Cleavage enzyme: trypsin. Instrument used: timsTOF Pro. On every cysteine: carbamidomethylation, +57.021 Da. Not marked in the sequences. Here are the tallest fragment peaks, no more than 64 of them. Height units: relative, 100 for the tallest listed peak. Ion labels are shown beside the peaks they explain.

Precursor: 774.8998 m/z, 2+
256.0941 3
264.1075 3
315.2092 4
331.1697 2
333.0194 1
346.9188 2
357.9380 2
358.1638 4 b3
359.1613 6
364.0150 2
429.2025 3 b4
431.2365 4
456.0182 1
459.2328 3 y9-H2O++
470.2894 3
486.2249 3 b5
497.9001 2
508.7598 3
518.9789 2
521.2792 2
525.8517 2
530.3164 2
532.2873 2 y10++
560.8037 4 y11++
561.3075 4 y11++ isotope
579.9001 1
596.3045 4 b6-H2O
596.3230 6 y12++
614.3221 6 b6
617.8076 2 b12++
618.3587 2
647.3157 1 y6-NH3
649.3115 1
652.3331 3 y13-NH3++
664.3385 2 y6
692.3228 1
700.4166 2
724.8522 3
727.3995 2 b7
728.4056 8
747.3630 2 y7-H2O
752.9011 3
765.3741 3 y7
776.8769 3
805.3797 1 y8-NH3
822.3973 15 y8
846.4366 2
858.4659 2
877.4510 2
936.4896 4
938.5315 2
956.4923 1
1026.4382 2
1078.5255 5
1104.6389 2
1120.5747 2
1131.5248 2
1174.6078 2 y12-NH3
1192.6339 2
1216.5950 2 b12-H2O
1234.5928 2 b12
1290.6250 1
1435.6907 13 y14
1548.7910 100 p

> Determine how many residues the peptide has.
15 residues.

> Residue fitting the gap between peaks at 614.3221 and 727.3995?
Delta = 113.0774; match: leucine or isoleucine (L/I) (residue mass 113.0841).

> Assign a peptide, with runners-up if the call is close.
1. LDEAGKLGTSFDAPK	0.99

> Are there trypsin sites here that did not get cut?
Missed after K6; count 1.

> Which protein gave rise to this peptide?
Molybdopterin-guanine dinucleotide biosynthesis protein A (CCNA_02098, A0A0H3C9I1), residues 264 to 278.